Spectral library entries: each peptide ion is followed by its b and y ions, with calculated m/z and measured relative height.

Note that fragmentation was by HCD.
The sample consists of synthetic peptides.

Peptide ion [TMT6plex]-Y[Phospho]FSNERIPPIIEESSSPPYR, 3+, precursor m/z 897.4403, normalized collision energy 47
{175.119, 100} y1
{338.182, 7} y2
{435.235, 14} y3
{473.200, 71} b1
{532.288, 77} y4
{553.747, 43} b6^2
{610.289, 26} b7^2
{619.320, 20} y5
{620.268, 36} b2
{658.816, 9} b8^2
{706.352, 14} y6
{763.884, 22} b10^2
{793.384, 35} y7
{821.343, 39} b4
{884.947, 10} b12^2
{922.427, 38} y8
{950.386, 35} b5
{1051.469, 8} y9
{1106.487, 8} b6
{1164.553, 18} y10
{1277.637, 7} y11
{1374.690, 15} y12
{1471.743, 25} y13

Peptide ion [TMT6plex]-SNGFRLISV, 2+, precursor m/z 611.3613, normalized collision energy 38
{118.086, 7} y1
{205.118, 50} y2
{317.202, 21} b1
{318.202, 5} y3
{396.222, 100} b5^2
{431.245, 15} b2
{452.764, 27} b6^2
{453.264, 9} y8^2
{488.267, 47} b3
{509.306, 40} b7^2
{552.822, 45} b8^2
{587.388, 5} y5
{635.335, 25} b4
{791.477, 13} y7
{905.520, 18} y8
{1017.604, 5} b7

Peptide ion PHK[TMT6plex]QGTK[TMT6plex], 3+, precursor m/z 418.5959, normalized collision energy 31
{235.119, 49} b2
{296.692, 17} b3^2
{360.721, 4} b4^2
{376.276, 9} y1
{389.232, 4} b5^2
{477.323, 8} y2
{510.334, 100} y5^2
{534.345, 26} y3
{578.864, 14} y6^2
{662.403, 20} y4

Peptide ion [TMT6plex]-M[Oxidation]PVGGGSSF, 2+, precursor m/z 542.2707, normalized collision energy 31
{166.086, 100} y1
{253.118, 78} y2
{377.206, 50} b1
{474.258, 4} b2
{511.215, 4} y6
{573.327, 81} b3
{630.348, 39} b4
{687.370, 32} b5
{744.391, 97} b6
{831.423, 77} b7
{918.455, 51} b8

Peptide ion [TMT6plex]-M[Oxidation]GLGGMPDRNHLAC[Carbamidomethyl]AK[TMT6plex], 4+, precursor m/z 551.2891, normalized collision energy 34
{304.175, 16} y3^2
{339.694, 5} y4^2
{376.276, 48} y1
{377.206, 4} b1
{396.236, 3} y5^2
{400.227, 3} y8^3
{434.227, 8} b2
{447.313, 59} y2
{470.921, 14} y10^3
{471.231, 34} b11^3
{508.925, 8} b12^3
{532.604, 17} b13^3
{533.608, 5} y12^3
{585.948, 4} b14^3
{590.310, 4} y14^3
{599.837, 4} y8^2
{604.333, 3} b4
{607.344, 74} y3
{637.813, 35} b10^2
{657.351, 6} y9^2
{661.354, 36} b5
{678.381, 70} y4
{705.877, 60} y10^2
{706.342, 100} b11^2
{762.884, 4} b12^2
{791.465, 3} y5
{792.395, 7} b6
{798.403, 5} b13^2
{828.419, 3} y13^2
{1004.474, 2} b8

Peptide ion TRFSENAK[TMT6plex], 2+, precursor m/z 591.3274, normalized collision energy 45
{258.156, 57} b2
{376.276, 100} y1
{405.224, 11} b3
{447.313, 68} y2
{492.257, 11} b4
{540.804, 11} y7^2
{561.356, 68} y3
{621.299, 32} b5
{690.398, 27} y4
{735.342, 19} b6
{777.430, 62} y5
{806.379, 11} b7
{924.499, 51} y6

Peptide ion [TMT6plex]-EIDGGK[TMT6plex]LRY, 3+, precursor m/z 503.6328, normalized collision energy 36
{182.081, 7} y1
{338.182, 2} y2
{359.213, 18} b1
{461.787, 100} y6^2
{472.297, 16} b2
{519.301, 7} y7^2
{529.816, 37} b6^2
{575.843, 12} y8^2
{586.358, 17} b7^2
{587.324, 81} b3
{644.345, 3} b4
{701.367, 2} b5
{922.567, 2} y6
{1037.594, 5} y7

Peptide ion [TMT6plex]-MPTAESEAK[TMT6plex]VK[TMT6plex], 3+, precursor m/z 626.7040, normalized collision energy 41
{361.211, 94} b1
{376.276, 44} y1
{416.805, 5} y3^2
{452.323, 28} y4^2
{458.263, 3} b2
{475.344, 26} y2
{516.845, 6} y5^2
{559.311, 7} b3
{560.361, 23} y6^2
{624.882, 8} y7^2
{630.348, 9} b4
{660.400, 19} y8^2
{702.384, 12} b9^2
{710.924, 15} y9^2
{751.918, 4} b10^2
{759.451, 100} y10^2
{832.602, 7} y3
{846.423, 5} b6
{903.639, 10} y4
{975.465, 8} b7
{1032.682, 4} y5
{1046.503, 5} b8
{1119.714, 9} y6
{1248.756, 6} y7
{1319.793, 5} y8
{1420.841, 2} y9

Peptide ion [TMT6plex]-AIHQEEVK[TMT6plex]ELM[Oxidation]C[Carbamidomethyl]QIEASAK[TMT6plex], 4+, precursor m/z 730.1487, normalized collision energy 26
{267.676, 3} y3^2
{340.208, 3} b4^2
{367.716, 3} y5^2
{376.276, 26} y1
{404.729, 6} b5^2
{447.313, 32} y2
{465.278, 3} b8^3
{469.251, 10} b6^2
{508.293, 6} b9^3
{518.785, 6} b7^2
{534.345, 61} y3
{545.987, 6} b10^3
{551.350, 6} b3
{594.999, 13} b11^3
{605.382, 58} y4
{648.343, 16} b12^3
{661.034, 19} y13^3
{691.029, 100} b13^3
{697.414, 13} b8^2
{728.723, 74} b14^3
{734.425, 81} y5
{761.935, 10} b9^2
{771.738, 74} b15^3
{789.748, 3} y16^3
{795.417, 32} b16^3
{818.477, 16} b10^2
{824.427, 6} b17^3
{847.509, 19} y6
{891.995, 13} b11^2
{972.010, 6} b12^2
{1036.039, 10} b13^2
{1036.562, 13} b7
{1092.582, 10} b14^2

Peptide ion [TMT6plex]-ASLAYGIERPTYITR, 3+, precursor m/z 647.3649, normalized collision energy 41
{175.119, 97} y1
{276.167, 11} y2
{301.207, 28} b1
{375.711, 4} y6^2
{388.239, 36} b2
{389.251, 10} y3
{453.761, 18} y7^2
{501.323, 52} b3
{518.283, 4} y8^2
{552.314, 13} y4
{572.361, 100} b4
{574.825, 3} y9^2
{595.840, 14} b9^2
{603.336, 8} y10^2
{653.362, 12} y5
{684.867, 6} y11^2
{694.890, 19} b11^2
{720.386, 8} y12^2
{735.424, 27} b5
{750.414, 83} y6
{776.422, 22} b12^2
{776.928, 20} y13^2
{792.445, 64} b6
{820.444, 9} y14^2
{832.964, 6} b13^2
{883.488, 10} b14^2
{905.529, 12} b7
{906.516, 6} y7
{1034.572, 10} b8
{1035.558, 6} y8

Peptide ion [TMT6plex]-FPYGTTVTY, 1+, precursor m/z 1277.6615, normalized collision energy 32
{283.129, 4} y2
{377.239, 100} b1
{474.291, 13} b2
{637.355, 30} b3
{694.376, 27} b4
{795.424, 37} b5
{896.472, 60} b6
{901.430, 34} y8
{995.540, 39} b7
{1096.588, 22} b8

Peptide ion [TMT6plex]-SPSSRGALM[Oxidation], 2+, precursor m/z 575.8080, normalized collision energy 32
{166.053, 43} y1
{279.137, 14} y2
{317.202, 71} b1
{372.714, 21} b5^2
{436.743, 14} b7^2
{493.285, 100} b8^2
{501.287, 7} b3
{588.319, 7} b4
{834.414, 79} y8
{985.563, 7} b8